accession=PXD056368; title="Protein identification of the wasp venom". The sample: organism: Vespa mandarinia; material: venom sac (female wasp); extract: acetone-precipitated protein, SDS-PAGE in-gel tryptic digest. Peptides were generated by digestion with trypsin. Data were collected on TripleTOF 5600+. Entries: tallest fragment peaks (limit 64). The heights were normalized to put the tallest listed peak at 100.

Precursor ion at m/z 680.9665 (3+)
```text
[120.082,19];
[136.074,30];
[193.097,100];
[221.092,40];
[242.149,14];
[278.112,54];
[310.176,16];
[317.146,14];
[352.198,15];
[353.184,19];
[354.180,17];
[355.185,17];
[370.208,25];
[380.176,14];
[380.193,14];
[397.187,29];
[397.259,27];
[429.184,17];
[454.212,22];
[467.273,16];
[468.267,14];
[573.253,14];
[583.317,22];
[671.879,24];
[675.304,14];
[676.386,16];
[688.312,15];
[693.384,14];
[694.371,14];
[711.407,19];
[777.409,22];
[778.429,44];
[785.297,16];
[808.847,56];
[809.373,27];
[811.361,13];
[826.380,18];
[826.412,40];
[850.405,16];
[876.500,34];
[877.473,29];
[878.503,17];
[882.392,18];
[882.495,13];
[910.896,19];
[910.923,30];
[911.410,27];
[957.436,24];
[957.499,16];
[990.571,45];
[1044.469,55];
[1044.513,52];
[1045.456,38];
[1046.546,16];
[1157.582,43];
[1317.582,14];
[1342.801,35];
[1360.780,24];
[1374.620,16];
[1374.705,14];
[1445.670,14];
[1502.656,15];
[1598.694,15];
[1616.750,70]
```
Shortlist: {"GYGFGGGAGC[Carbamidomethyl]LSMDQGEHLK": "99%"}
Molecular formula: C86H129N25O29S2
Monoisotopic mass: 2039.8829 Da
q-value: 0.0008
Annotation:
ion	m/z
a2	193.097
y16++	808.847
y9	1044.469
b3	278.112
y10	1157.582
b2	221.092
y7	826.412
immonium Y	136.074
y3	397.259
y7-NH3	809.373
y8	957.436
y5	583.317
immonium F	120.082
y18++	910.896
y17++	882.392
y12	1374.620
y14	1502.656
y16-H2O	1598.694
prec-NH3+++	675.304
y13	1445.670
internal EHL	380.193
y11	1317.582